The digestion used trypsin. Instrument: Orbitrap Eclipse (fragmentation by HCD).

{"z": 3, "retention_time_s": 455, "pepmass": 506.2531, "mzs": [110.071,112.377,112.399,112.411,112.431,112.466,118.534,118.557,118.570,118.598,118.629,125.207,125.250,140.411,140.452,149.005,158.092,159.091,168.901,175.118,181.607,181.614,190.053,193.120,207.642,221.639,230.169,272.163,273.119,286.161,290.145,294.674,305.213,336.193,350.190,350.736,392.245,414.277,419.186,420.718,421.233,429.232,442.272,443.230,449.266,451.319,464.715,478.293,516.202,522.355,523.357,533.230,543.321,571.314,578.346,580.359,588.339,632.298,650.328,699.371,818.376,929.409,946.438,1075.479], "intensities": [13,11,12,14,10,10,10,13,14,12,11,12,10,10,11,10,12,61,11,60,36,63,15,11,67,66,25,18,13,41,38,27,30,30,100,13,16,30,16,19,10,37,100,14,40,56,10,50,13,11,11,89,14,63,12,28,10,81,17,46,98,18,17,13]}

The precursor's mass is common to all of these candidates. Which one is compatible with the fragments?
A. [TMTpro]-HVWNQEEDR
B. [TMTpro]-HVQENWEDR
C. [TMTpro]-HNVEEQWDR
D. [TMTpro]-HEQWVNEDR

Answer D: [TMTpro]-HEQWVNEDR. Matched b and y ion counts: 7 for A, 6 for B, 5 for C and 15 for D.

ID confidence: secure
What each peak is: 442.27 (b1) | 350.19 (b3^2) | 818.38 (y6) | 533.23 (y4) | 632.30 (y5) | 221.64 (b1^2) | 571.31 (b2) | 159.09 (imm W) | 175.12 (y1) | 699.37 (b3) | 286.16 (b2^2) | 290.15 (y2) | 305.21 (cleaved tag) | 414.28 (a1) | 929.41 (y7-17) | 946.44 (y7) | 419.19 (y3) | 443.23 (b4^2) | 543.32 (a2) | 516.20 (y4-17) | 273.12 (y2-17) | 1075.48 (y8) | 110.07 (imm H) | 158.09 (y1-17) | 464.72 (y7-18^2)